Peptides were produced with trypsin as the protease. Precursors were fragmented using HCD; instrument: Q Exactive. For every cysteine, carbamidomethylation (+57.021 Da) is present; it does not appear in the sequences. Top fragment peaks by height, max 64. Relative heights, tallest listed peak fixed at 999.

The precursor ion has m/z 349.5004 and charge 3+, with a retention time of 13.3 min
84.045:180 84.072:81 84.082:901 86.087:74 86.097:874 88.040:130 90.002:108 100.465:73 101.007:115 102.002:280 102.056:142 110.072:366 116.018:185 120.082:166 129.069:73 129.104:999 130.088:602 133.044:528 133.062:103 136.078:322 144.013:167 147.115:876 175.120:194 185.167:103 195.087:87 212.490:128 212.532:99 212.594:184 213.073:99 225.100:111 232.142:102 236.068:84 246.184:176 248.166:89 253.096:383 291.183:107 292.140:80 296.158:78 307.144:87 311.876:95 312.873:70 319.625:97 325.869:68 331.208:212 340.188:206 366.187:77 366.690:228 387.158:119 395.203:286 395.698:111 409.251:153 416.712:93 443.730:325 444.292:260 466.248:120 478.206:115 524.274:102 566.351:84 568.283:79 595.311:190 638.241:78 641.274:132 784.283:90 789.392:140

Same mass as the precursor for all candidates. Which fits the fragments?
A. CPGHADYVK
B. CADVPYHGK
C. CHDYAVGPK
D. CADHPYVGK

Option A. Looking at matched b and y ions, we get 11 for A, 2 for B, 2 for C and 2 for D.

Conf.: 99%
Peak assignments: 84.082 [Imm-K-NH3], 88.040 [Imm-D], 110.072 [Imm-H], 129.104 [y1-H2O+], 130.088 [y1-NH3+], 133.044 [a1+], 136.078 [Imm-Y], 147.115 [y1+], 246.184 [y2+], 296.158 [y8+++], 319.625 [b6++], 366.690 [y6++], 395.203 [y7++], 409.251 [y3+], 443.730 [y8++], 478.206 [internal PGHAD], 524.274 [y4+], 595.311 [y5+], 638.241 [b6+], 641.274 [internal PGHADY], 789.392 [y7+]